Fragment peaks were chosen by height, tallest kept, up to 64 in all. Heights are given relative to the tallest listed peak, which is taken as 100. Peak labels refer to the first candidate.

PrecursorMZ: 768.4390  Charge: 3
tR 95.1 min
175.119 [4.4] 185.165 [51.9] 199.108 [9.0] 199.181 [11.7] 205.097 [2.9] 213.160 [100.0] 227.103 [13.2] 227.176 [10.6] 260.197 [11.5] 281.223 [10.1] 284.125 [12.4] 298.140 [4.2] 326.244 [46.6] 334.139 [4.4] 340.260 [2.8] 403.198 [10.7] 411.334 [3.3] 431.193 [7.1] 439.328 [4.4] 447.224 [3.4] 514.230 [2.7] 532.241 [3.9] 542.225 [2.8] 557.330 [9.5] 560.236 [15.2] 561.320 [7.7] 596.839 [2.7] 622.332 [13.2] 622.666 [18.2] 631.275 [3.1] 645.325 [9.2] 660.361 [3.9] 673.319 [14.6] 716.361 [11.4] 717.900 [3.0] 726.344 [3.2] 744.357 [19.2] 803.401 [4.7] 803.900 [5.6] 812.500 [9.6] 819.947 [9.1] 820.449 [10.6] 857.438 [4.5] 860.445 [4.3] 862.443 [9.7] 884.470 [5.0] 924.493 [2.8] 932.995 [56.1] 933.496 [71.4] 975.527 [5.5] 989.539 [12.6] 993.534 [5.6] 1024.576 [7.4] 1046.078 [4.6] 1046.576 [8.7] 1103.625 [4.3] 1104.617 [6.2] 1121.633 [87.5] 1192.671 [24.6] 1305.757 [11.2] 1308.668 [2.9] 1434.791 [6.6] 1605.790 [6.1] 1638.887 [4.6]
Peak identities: a2 at 185.165, int(PE-CO) at 199.108, int(LI-CO) at 199.181, int(GF) at 205.097, b2 at 213.160, int(PE) at 227.103, int(LI) at 227.176, y2 at 260.197, int(PEG) at 284.125, int(PAE) at 298.140, b3 at 326.244, int(EGF) at 334.139, int(LIL) at 340.260, a4 at 411.334, int(PEGF) at 431.193, b4 at 439.328, int(GFEL) at 447.224, y5 at 557.330, int(PEGFE) at 560.236, y10²⁺ at 561.320, y11²⁺ at 596.839, int(PEGFEL) at 673.319, y13²⁺ at 717.900, y7 at 812.500, y15²⁺ at 819.947, y15²⁺+i at 820.449, y16²⁺ at 884.470, y17²⁺ at 932.995, y17²⁺+i at 933.496, y18²⁺ at 989.539, y9 at 1024.576, y19²⁺ at 1046.078, y19²⁺+i at 1046.576, y10-H2O at 1103.625, y10 at 1121.633, y11 at 1192.671, y12 at 1305.757, y13 at 1434.791, y15 at 1638.887
Top hit: VLILPEGFELAPPDRVPAEIK
Confidence in the match: firm
Modifications: none
Formula: C108H175N25O30
Monoisotopic mass: 2302.2937 Da
Precursor mass error: +0.7 ppm
Bond coverage: 13 of 20
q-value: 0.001
Organism: Chlamydomonas reinhardtii
Measured neutral mass: 2302.295 Da

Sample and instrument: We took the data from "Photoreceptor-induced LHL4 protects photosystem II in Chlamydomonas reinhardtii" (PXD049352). Taxon: Chlamydomonas reinhardtii. For digestion, trypsin was used. Instrument for these spectra: Orbitrap Exploris 480.